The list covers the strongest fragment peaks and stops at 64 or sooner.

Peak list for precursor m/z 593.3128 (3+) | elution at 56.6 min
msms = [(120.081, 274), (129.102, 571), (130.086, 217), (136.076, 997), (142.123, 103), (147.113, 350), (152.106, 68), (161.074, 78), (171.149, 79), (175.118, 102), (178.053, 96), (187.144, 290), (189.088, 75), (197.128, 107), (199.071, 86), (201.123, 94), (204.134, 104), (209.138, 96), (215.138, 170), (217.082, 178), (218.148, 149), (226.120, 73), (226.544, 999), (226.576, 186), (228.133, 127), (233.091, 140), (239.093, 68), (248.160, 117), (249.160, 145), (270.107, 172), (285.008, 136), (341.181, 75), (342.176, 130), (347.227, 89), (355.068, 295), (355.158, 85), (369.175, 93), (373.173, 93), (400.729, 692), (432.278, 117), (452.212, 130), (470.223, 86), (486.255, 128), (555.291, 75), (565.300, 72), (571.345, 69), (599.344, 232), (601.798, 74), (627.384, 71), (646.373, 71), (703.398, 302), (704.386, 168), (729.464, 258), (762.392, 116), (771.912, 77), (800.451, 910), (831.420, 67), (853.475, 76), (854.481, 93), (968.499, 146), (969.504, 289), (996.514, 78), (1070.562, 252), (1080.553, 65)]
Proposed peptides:
#1 DKELIYSEPGDVTIAK, 99%
Modifications: none
Backbone bonds with an ion: 10 of 15
From protein: histidine kinase (Ferpe_0203, H9UA11)
Residues: 45-60
Protein's organism: Fervidobacterium pennivorans
Observed mass: 1776.917 Da
Peak labels:
Y immonium 136.076
y8 800.451
y8++ 400.729
y1-H2O 129.102
y1 147.113
y7 703.398
b5 599.344
y1-NH3 130.086
int(PGD) 270.107
y2 218.148
b4 486.255
y4 432.278
b6 762.392
y2-NH3 201.123
b3 373.173
int(PGDV) 369.175
int(PGDVT) 470.223
b3-H2O 355.158
b2-H2O 226.120
y6 646.373
a5 571.345
b7-H2O 831.420

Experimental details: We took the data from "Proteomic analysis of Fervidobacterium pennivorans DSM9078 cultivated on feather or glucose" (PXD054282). Source organism: Fervidobacterium pennivorans DSM 9078. Experimental condition: strain: DSM 9078; genome: CP003260. Proteolysis: trypsin. The instrument used was Orbitrap Exploris 480.